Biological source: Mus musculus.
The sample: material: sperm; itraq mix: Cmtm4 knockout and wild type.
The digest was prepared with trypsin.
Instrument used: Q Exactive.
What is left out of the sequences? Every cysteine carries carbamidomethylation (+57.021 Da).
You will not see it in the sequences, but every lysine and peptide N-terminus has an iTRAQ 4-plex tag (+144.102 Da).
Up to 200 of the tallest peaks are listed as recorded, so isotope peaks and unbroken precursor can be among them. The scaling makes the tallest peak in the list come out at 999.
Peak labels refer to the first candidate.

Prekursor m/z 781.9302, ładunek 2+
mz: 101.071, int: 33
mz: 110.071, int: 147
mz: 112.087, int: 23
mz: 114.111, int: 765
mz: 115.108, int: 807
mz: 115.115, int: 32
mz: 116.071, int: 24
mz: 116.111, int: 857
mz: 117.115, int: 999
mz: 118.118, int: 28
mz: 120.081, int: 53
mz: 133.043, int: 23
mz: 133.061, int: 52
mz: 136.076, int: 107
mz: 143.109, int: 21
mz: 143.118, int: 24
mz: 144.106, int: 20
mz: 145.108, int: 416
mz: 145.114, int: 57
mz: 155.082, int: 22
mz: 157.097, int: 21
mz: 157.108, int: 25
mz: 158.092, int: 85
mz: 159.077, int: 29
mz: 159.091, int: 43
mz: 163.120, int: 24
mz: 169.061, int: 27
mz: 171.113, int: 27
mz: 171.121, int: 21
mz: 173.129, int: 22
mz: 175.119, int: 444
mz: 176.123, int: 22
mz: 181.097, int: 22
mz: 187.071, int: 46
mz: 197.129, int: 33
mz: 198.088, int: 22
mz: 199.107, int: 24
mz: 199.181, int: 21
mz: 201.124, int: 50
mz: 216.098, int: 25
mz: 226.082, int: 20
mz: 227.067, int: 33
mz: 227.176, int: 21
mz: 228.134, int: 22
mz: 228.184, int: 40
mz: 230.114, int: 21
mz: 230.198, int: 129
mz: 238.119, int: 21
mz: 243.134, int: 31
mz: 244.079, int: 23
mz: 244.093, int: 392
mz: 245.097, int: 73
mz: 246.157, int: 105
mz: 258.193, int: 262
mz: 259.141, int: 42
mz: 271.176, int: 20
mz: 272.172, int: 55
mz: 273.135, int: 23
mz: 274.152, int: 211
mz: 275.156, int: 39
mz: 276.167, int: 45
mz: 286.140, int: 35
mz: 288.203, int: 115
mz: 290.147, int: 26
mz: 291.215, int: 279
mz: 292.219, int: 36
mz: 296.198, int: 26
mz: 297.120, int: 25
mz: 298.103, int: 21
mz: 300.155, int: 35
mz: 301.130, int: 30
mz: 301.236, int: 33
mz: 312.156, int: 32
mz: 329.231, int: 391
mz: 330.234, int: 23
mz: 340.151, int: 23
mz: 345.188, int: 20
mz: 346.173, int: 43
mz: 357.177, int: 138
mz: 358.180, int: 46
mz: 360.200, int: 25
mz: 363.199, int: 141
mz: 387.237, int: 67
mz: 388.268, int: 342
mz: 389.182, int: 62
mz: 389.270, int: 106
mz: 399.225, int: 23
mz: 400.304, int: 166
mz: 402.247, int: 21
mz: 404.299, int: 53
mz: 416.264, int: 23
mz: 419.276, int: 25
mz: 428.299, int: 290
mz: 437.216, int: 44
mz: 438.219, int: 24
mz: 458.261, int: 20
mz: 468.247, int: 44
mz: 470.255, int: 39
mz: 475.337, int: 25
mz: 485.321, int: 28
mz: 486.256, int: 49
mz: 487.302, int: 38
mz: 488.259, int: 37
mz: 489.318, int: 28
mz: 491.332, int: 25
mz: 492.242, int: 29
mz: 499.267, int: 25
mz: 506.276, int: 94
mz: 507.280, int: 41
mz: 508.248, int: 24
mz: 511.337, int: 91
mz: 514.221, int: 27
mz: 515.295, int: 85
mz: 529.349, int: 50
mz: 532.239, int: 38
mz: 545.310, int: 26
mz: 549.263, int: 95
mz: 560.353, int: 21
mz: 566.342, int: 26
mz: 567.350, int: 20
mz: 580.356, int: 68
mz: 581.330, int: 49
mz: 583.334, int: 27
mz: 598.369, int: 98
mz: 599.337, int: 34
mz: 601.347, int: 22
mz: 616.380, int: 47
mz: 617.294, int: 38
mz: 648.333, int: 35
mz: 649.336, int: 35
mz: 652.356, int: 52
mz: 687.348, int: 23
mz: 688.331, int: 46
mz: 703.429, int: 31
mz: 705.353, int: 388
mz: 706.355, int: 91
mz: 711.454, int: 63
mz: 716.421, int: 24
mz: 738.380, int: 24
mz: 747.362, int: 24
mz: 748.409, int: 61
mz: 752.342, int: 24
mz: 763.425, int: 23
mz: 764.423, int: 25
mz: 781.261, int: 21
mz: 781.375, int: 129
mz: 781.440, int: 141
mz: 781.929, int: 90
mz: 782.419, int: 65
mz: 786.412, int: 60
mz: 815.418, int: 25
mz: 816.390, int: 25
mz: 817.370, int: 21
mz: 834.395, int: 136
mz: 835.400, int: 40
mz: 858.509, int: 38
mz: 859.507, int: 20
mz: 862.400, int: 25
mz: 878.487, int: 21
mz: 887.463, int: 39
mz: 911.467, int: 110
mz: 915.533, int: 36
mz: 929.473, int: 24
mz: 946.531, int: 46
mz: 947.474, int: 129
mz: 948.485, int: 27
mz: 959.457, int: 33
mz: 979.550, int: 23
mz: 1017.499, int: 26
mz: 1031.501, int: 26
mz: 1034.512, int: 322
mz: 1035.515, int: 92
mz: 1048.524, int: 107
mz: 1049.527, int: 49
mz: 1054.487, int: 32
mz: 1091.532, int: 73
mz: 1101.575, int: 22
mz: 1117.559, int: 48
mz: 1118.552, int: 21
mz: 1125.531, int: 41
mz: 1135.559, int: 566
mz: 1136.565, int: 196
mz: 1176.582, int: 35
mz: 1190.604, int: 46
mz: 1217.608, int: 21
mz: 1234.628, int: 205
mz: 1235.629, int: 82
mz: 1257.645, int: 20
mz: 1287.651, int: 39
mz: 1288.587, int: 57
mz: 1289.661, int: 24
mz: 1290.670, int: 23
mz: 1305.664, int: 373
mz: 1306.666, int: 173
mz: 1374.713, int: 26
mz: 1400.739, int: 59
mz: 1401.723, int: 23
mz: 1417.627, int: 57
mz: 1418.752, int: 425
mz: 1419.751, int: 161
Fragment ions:
ion	m/z
immonium R-NH3	112.087
reporter	114.111
reporter	115.108
reporter	115.115
reporter	116.111
reporter	117.115
reporter isotope	118.118
int. AV-CO	143.118
whole tag	145.108
int. GV	157.097
y(1)-H2O	157.108
y(1)-NH3	158.092
int. EG-CO	159.077
int. EG-H2O	169.061
int. AV	171.113
int. VT-CO	173.129
y(1)	175.119
y(1) isotope	176.123
int. EG	187.071
int. VT	201.124
a(1)	230.198
int. LE	243.134
b(1)	258.193
y(2)-NH3	259.141
y(2)	276.167
int. EGV	286.140
int. LEG	300.155
a(2)	301.236
b(2)	329.231
b(2) isotope	330.234
y(3)-H2O	345.188
y(3)-NH3	346.173
y(3)	363.199
int. LEGV	399.225
a(3)	400.304
b(3)	428.299
y(4)	492.242
b(4)-H2O	511.337
b(4)	529.349
y(5)-NH3	532.239
y(5)	549.263
b(5)-H2O	598.369
b(5)	616.380
y(6)	648.333
y(7)-H2O	687.348
y(7)-NH3	688.331
y(7)	705.353
y(7) isotope	706.355
b(6)-H2O	711.454
precursor(2+)	781.929
y(8)-H2O	816.390
y(8)-NH3	817.370
y(8)	834.395
y(8) isotope	835.400
b(7)	858.509
b(7) isotope	859.507
b(8)	915.533
y(9)-H2O	929.473
y(9)	947.474
y(9) isotope	948.485
y(10)	1034.512
y(10) isotope	1035.515
y(11)-H2O	1117.559
y(11)	1135.559
y(11) isotope	1136.565
y(12)-NH3	1217.608
y(12)	1234.628
y(12) isotope	1235.629
y(13)-H2O	1287.651
y(13)	1305.664
y(13) isotope	1306.666
Plausible peptides:
1. LAVTSLEGVGESTR (high, 99%)
Mods: only the fixed ones; Formula: C63[13C]3H115N18[15N]O24; Theoretical neutral mass: 1561.8433 Da; Intensity explained: 60%; Bonds covered: 13 of 13; Source protein: NADPH:adrenodoxin oxidoreductase, mitochondrial (Fdxr, Q61578); Position in protein: 331-344; Organism: Mus musculus; Observed mass: 1561.846 Da